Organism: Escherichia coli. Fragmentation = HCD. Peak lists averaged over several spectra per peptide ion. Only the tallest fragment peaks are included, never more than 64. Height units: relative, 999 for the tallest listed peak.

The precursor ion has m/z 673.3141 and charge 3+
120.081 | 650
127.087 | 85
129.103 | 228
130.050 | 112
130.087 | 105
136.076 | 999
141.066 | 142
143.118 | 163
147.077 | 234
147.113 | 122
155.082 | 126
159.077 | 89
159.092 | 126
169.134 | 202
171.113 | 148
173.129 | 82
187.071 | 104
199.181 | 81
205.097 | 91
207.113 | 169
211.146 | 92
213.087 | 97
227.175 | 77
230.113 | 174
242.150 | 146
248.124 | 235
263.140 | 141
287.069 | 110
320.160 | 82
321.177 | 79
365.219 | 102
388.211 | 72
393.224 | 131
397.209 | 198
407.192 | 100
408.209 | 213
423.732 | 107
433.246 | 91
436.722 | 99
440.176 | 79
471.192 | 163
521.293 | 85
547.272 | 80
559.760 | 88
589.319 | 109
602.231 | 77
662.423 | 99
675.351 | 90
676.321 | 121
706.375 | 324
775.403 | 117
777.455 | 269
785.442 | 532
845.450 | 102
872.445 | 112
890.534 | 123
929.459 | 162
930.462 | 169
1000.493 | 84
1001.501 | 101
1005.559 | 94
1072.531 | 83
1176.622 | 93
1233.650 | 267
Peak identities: 147.113 is y1, 589.319 is y5, 785.442 is y7, 393.224 is y7 2+, 129.103 is y1-H2O, 130.087 is y1-NH3, 207.113 is a2, 397.209 is int. PVAE, 120.081 is F immonium, 136.076 is Y immonium
Rank 1: SFDEDVDYYVPVAEIEK
Chance of being right: 0.60
Lower-ranked matches: n/a